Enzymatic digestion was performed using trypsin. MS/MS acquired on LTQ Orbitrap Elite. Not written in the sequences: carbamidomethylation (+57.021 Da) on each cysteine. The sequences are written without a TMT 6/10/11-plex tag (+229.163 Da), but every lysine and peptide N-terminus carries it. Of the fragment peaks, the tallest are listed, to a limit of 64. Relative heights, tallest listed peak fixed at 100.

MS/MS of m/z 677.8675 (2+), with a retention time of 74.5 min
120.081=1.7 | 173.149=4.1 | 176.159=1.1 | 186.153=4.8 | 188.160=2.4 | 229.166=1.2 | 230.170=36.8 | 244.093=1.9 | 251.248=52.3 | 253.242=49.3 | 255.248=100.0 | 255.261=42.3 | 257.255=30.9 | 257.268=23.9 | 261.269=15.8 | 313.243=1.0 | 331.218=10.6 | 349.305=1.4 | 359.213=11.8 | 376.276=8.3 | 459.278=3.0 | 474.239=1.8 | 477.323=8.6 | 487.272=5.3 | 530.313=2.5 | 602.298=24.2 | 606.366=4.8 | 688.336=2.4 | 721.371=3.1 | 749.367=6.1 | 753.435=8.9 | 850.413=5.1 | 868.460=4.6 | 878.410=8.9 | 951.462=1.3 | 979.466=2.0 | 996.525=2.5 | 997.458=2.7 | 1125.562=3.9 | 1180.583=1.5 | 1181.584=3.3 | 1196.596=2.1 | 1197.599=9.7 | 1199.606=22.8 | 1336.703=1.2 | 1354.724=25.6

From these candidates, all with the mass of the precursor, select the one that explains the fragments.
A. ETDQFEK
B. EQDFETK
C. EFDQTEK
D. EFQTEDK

B
Per candidate, the matched b and y ions number 5 for A, 12 for B, 7 for C and 4 for D.

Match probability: 0.99
Peak identities:
120.081 immonium F
230.170 cleaved tag
331.218 a1
359.213 b1
376.276 y1
459.278 a2
477.323 y2
487.272 b2
602.298 b3
606.366 y3
721.371 a4
749.367 b4
753.435 y4
850.413 a5
868.460 y5
878.410 b5
951.462 a6
979.466 b6
996.525 y6
1354.724 parent